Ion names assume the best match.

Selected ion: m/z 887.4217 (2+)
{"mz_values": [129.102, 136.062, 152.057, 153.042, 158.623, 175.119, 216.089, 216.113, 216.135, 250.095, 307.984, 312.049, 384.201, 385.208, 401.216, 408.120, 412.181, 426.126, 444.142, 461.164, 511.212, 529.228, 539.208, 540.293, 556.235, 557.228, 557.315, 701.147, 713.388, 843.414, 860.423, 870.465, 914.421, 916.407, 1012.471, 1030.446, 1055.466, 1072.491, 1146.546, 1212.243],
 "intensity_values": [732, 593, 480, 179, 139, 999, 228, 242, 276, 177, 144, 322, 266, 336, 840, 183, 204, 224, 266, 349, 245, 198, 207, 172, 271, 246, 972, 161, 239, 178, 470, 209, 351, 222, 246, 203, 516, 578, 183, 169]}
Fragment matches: 175.119 is y1; 401.216 is y3; 557.315 is y4; 860.423 is y7; 1072.491 is y9; 461.164 is b5; 914.421 is b9; 540.293 is y4-NH3; 1055.466 is y9-NH3; 444.142 is b5-NH3; 556.235 is b6-H2O
Candidate: SGDNSLKPDTSDRPER 0.90
Modifications: none
Monoisotopic mass: 1772.8289 Da
Precursor mass error: -0.0 ppm
Bonds covered: 6 of 15
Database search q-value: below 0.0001
Source protein: Cell division protein DamX (damX, B4F0B2)
Neutral mass: 1772.829 Da
Residues the ladder does not order: S1-S5, L6-K7, P8-D9, T10-D12, P14-E15

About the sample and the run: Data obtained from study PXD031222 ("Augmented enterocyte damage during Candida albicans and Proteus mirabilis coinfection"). Species in the dataset: Candida albicans and Proteus mirabilis HI4320. Sample details: strain: HI4320; medium: KBM cell culture medium; treatment: none (unconditioned medium); time: 5 h. Proteolytic enzyme: trypsin. The measurements were made on Q Exactive HF.